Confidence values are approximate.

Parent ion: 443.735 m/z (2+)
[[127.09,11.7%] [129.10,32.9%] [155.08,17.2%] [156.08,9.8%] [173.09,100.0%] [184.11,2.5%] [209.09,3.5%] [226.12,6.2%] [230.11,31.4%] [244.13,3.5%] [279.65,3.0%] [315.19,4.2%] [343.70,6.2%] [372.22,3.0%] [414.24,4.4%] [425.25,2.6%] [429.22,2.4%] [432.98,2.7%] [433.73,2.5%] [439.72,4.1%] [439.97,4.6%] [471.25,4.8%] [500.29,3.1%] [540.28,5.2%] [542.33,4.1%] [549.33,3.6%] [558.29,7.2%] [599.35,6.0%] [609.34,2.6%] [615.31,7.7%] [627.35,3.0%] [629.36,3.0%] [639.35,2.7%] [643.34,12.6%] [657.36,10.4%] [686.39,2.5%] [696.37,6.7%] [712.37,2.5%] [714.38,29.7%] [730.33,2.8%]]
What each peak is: 155.08 is y2-H2O, 173.09 is y2, 226.12 is b2-H2O, 230.11 is y3, 244.13 is b2, 279.65 is b5²⁺, 372.22 is b3, 414.24 is int KADV, 425.25 is b4-H2O, 540.28 is b5-H2O, 558.29 is b5, 629.36 is a6, 639.35 is b6-H2O, 643.34 is y7, 657.36 is b6, 686.39 is a7, 696.37 is b7-H2O, 714.38 is b7
Peptide candidates:
1) DKKADVGPG | 99%
Modifications: none; Theoretical neutral mass: 885.4556 Da; Explained intensity: 66%; Bond coverage: 5 of 8; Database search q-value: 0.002; Protein: 40S ribosomal protein S10 (LOC113508227, A0A7E5X3M5); Residues: 133-141; Observed mass: 885.455 Da; Termini: one end was not made by the enzyme; Order not fixed by the main ion series: D1-K2, A4-D5, P8-G9

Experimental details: Sample organism: Trichoplusia ni. Experimental condition: strain: High Five cells; material: purified recombinant human UBR4/KCMF1/CALM1 complex with copurified insect proteins; extract: HisTrap affinity and size-exclusion purification. The protease here was Asp-N. Instrument and fragmentation method: Orbitrap Exploris 480, HCD.